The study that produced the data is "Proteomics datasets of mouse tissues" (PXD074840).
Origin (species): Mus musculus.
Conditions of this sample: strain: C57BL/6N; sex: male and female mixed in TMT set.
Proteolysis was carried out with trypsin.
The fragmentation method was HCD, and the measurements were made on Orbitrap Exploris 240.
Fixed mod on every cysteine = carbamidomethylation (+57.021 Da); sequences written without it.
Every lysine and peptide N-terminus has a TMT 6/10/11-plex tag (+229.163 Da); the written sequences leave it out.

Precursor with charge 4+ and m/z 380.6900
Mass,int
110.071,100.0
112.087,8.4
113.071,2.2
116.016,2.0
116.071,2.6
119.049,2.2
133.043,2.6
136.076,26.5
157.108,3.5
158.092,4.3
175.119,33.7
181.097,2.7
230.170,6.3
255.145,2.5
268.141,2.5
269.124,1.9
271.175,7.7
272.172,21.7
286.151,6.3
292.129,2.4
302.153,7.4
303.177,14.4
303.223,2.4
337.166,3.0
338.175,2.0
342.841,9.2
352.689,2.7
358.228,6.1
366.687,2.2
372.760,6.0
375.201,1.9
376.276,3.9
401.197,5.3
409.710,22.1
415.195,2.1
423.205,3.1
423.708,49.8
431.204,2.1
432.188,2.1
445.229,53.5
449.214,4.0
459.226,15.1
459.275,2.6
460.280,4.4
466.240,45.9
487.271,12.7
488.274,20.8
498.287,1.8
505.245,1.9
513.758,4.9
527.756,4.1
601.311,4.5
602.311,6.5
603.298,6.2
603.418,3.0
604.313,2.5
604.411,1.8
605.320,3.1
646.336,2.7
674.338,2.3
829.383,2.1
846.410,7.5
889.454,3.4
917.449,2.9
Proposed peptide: RECGNAHYQR
Certainty: firm, 99%
Next best: -
Modified residues: only the fixed ones
Formula: C59[13C]4H99N22[15N]O19S
Mass error: -0.3 ppm
Matched intensity: 61%
Backbone bonds with an ion: 7 of 9
Species: Mus musculus
Precursor neutral mass: 1518.731 Da
Annotation:
110.071 → imm(H)
112.087 → imm(R-17)
133.043 → imm(C(cam))
136.076 → imm(Y)
157.108 → y(1)-18
158.092 → y(1)-17
175.119 → y(1)
230.170 → cleaved tag
286.151 → y(2)-17
292.129 → int. YQ
302.153 → y(4)^2
303.177 → y(2)
338.175 → b(3)^2
366.687 → b(4)^2
415.195 → b(5)-17^2
423.205 → y(7)^2
423.708 → b(5)^2
449.214 → b(9)^3
459.226 → b(6)^2
466.240 → y(3)
498.287 → b(2)-17
527.756 → b(7)^2
603.298 → y(4)
674.338 → y(5)
829.383 → b(5)-17
846.410 → b(5)
889.454 → a(6)
917.449 → b(6)